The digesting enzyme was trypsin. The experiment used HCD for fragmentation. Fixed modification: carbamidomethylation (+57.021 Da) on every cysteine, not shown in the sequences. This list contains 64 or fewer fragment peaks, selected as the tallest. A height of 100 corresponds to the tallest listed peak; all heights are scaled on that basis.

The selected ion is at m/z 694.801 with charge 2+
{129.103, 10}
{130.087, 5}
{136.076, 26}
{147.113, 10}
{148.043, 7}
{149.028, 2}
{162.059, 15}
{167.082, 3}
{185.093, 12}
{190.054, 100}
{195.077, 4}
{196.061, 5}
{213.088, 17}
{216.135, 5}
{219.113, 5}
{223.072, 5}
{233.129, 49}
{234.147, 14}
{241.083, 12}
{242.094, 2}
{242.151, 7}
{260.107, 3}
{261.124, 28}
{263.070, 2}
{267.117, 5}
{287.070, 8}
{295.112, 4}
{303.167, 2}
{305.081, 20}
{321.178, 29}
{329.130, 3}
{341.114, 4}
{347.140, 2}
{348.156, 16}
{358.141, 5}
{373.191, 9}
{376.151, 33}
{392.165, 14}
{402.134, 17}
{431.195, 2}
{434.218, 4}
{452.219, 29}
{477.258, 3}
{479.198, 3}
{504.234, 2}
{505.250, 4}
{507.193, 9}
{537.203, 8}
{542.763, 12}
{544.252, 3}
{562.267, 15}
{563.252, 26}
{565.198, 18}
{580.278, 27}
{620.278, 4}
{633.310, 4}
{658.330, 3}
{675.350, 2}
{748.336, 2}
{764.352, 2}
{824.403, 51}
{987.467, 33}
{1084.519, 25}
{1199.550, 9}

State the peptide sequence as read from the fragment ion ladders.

Precursor neutral mass is 1387.587 Da (m/z 694.801, charge state 2+).

y series, C-terminal end first, starting from the mass of water plus a proton (19.018):
y1 147.113: +128.095 = K
y2 234.147: +87.034 = S
y3 321.178: +87.031 = S
y4 452.219: +131.041 = M
y5 580.278: +128.059 = Q
y7 824.403: +244.125 = a gap, perhaps F + P, or L/I + M
y8 987.467: +163.064 = Y
y9 1084.519: +97.052 = P
y10 1199.550: +115.031 = D
MH+ - last y ion: 189.04 = M(+15.99) with the terminal +42.01

b-ion ladder, read starting at the N-terminus, from a single proton (1.007):
b1 190.054: +189.047 = M(+15.99) with the terminal +42.01
b2 305.081: +115.027 = D
b3 402.134: +97.053 = P
b4 565.198: +163.064 = Y

Reading, N- to C-terminus: (ac)-M(ox)DPY<gap 244.125>QMSSK (unresolved stretches are given as masses).

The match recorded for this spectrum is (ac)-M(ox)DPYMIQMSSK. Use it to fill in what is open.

244.125 = MI (calculated 244.125)
Its calculated mass is 1387.582 Da, and the precursor gives 1387.587.

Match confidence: almost certain
Marked peaks:
129.10	y1-H2O
130.09	y1-NH3
136.08	Y immonium
147.11	y1
162.06	a1
185.09	internal-DP-CO
190.05	b1
213.09	internal-DP
216.14	y2-H2O
233.13	internal-PY-CO
234.15	y2
241.08	b2-CH4SO
242.15	internal-IQ
260.11	internal-QM
261.12	internal-PY
267.12	internal-YM-CO
287.07	b2-H2O
295.11	internal-YM
303.17	y3-H2O
305.08	b2
321.18	y3
329.13	internal-QMS-H2O
347.14	internal-QMS
373.19	internal-MIQ
376.15	internal-DPY
392.17	internal-PYM
402.13	b3
452.22	y4
504.23	internal-MIQM
505.25	internal-PYMI
507.19	internal-DPYM
537.20	a4
542.76	y9++
562.27	y5-H2O
563.25	y5-NH3
565.20	b4
580.28	y5
633.31	internal-PYMIQ
675.35	y6-H2O
764.35	internal-PYMIQM
824.40	y7
987.47	y8
1084.52	y9
1199.55	y10